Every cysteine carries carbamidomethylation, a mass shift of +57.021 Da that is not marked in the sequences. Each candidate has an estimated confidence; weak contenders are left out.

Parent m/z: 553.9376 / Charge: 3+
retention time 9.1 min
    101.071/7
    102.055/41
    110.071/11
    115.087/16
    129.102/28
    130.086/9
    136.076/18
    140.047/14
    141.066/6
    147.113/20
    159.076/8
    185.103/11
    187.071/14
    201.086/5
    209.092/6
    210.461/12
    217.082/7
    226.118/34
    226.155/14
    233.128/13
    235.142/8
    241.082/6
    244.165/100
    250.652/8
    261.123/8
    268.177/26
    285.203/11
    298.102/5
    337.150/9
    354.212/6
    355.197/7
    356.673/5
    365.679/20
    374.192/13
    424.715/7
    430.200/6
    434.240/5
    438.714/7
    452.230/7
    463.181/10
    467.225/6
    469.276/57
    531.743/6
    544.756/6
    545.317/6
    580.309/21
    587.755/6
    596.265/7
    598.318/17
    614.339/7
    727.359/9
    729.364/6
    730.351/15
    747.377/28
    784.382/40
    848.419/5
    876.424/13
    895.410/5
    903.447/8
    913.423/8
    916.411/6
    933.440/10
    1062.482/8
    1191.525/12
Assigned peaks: y1 +K = 147.113, y2 +P = 244.165, y4 +PQ = 469.276, y4^2 = 235.142, y5 +E = 598.318, y6 +E = 727.359, y7 +G = 784.382, y8 +E = 913.423, b2 +KR = 285.203, b4 +PY = 545.317, b6 +SD = 747.377, b6^2 = 374.192, b7 +E = 876.424, b7^2 = 438.714, b8 +G = 933.440, b8^2 = 467.225, b9 +E = 1062.482, b9^2 = 531.743, b10 +E = 1191.525, b10^2 = 596.265, y1-18 = 129.102, y1-17 = 130.086, y2-18 = 226.155, y3-18 = 354.212, y3-17 = 355.197, y5-18 = 580.309, y8-18 = 895.410, b2-17 = 268.177, b5-18 = 614.339, b6-18 = 729.364, b6-17 = 730.351, b6-17^2 = 365.679, b7-17^2 = 430.200, b8-17 = 916.411, b10-17^2 = 587.755, a7 = 848.419, int(EG-28) = 159.076, int(EG) = 187.071, int(PQ) = 226.118, int(PY-28) = 233.128, int(PY) = 261.123, int(PYSD) = 463.181, imm Q = 101.071, imm E = 102.055, imm Y = 136.076
Proposed sequence: KRPYSDEGEEPQPK, firm
Mods: none | Formula: C71H110N20O26 | Calculated mass: 1658.7900 Da | Share of listed intensity explained: 83% | Bonds covered: 9 of 13 | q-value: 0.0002 | Protein: Far upstream element-binding protein 3-like isoform X1 (LOC116290080, A0A6P8H924) | Observed mass: 1658.791 Da | Order not shown by the fragments: K1-R2, P3-Y4, S5-D6, P11-Q12

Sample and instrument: The sample originates from Actinia fragacea. Conditions of this sample: extract: SDT buffer protein extract, trypsin digest. The protein sample was treated with trypsin for digestion. Acquired on Q Exactive HF.